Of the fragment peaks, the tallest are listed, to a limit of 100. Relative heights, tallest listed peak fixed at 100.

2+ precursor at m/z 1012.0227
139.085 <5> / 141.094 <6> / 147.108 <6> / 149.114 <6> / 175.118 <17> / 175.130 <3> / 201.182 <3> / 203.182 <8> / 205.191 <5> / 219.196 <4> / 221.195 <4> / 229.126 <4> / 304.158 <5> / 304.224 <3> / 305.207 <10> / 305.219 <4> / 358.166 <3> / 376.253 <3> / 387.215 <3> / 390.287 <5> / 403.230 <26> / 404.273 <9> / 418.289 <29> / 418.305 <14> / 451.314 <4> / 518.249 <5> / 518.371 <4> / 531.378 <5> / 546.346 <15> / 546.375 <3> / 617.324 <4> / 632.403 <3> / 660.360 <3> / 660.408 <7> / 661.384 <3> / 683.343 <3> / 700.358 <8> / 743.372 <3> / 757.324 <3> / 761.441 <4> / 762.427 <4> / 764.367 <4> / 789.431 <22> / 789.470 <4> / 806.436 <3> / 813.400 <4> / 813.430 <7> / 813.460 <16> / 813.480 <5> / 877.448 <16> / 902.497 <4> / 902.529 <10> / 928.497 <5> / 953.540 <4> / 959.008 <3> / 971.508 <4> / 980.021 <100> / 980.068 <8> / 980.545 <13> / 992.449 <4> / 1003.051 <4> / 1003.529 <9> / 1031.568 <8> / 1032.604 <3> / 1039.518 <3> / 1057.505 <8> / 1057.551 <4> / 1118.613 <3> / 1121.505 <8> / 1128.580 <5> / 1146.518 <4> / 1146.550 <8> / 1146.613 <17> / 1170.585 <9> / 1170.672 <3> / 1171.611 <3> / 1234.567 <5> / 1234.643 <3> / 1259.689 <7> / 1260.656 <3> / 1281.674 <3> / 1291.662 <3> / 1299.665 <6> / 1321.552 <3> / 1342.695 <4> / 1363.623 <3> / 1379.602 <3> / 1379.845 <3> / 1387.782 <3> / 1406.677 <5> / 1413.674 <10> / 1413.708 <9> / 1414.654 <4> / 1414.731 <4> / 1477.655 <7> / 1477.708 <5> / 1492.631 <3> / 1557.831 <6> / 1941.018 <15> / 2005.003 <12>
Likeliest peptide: [+304.2054]-LQNEIEDLM[+15.9949]VDVER, 0.99
Chemical formula: C78[13C]7H143N22[15N]O31S; Calculated monoisotopic mass: 2022.0246 Da; Intensity explained: 45%; Cleavages seen: 13 of 13; Protein: Myosin-7 (MYH7, A0ABI7YM36); Position in protein: 1421-1434; Taxon: Felis catus; Measured neutral mass: 2022.031 Da
Peak identities:
175.12,y1
304.16,y2
403.23,y3
418.29,b1
518.25,y4
546.35,b2
617.32,y5
632.40,a3
660.41,b3
700.36,y6-64
761.44,a4
764.37,y6
789.43,b4
877.45,y7
902.53,b5
980.02,precursor-64(2+)
1031.57,b6
1121.51,y9
1128.58,b7-18
1146.61,b7
1259.69,b8
1363.62,y11
1477.71,y12

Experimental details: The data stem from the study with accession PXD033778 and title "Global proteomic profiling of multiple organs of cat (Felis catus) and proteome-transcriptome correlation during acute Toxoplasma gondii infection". The specimen is from Felis catus. Digestion of the proteins employed trypsin. Note that the instrument was TripleTOF 5600.